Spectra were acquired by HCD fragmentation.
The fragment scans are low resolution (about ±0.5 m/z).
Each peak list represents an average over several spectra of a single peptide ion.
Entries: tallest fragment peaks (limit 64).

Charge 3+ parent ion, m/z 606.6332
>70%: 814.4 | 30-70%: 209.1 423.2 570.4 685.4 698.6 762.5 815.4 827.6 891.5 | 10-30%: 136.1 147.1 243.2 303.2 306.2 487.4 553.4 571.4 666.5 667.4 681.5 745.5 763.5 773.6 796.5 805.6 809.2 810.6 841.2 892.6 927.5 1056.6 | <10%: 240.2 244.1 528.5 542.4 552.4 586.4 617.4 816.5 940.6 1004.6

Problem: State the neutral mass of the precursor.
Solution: A neutral mass of 1816.878 Da follows from (m/z − 1.00728) × 3.

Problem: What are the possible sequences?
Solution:
* HADVFDELEQM(+15.99)ALRK - 99%

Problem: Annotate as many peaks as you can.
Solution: 147.1 [y1]; 209.1 [b2]; 303.2 [y2]; 306.2 [b3-H2O]; 423.2 [b4]; 487.4 [y4]; 542.4 [a5]; 552.4 [b5-H2O]; 570.4 [b5]; 571.4 [b5 isotope]; 617.4 [y5-NH3]; 666.5 [b11++]; 685.4 [b6]; 698.6 [y11++]; 745.5 [y6-NH3]; 762.5 [y6]; 763.5 [y6 isotope]; 796.5 [y13-H2O++ or b7-H2O]; 805.6 [y13++]; 814.4 [b7]; 815.4 [b7 isotope]; 827.6 [b14-H2O++]; 841.2 [y14++]; 891.5 [y7]; 892.6 [y7 isotope]; 927.5 [b8]; 1004.6 [y8]; 1056.6 [b9]

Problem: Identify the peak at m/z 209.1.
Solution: The peak at m/z 209.1 is b2: the first 2 residues (HA), charge 1+.

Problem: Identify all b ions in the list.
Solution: b2, b4, b5, b6, b7, b8, b9 and b11.